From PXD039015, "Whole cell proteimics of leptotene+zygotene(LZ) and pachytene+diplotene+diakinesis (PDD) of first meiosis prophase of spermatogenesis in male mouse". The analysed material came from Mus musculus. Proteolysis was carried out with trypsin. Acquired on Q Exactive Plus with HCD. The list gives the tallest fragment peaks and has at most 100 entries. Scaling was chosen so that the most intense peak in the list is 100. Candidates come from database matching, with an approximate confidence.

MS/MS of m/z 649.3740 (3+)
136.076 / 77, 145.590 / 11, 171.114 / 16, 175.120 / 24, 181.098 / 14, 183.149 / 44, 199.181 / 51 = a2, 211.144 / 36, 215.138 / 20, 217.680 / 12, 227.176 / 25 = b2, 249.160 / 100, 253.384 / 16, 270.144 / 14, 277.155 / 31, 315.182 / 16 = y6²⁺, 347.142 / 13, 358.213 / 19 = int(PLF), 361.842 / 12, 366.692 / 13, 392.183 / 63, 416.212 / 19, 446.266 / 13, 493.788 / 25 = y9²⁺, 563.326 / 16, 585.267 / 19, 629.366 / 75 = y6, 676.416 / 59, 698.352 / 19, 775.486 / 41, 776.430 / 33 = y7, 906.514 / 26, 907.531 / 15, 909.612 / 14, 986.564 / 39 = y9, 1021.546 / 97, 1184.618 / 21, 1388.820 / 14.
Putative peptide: LLPTFSSTLPLFPTVGQK
Estimated probability: 60%
Other possibilities: none in contention
Precursor neutral mass: 1945.100 Da
Apparently also in the isolation window: LYDMVLQFLR (2+), giving y1 at 175.12; b2 at 277.16; b3 at 392.18; y5 at 676.42; y6 at 775.49; y8 at 1021.55; y9 at 1184.62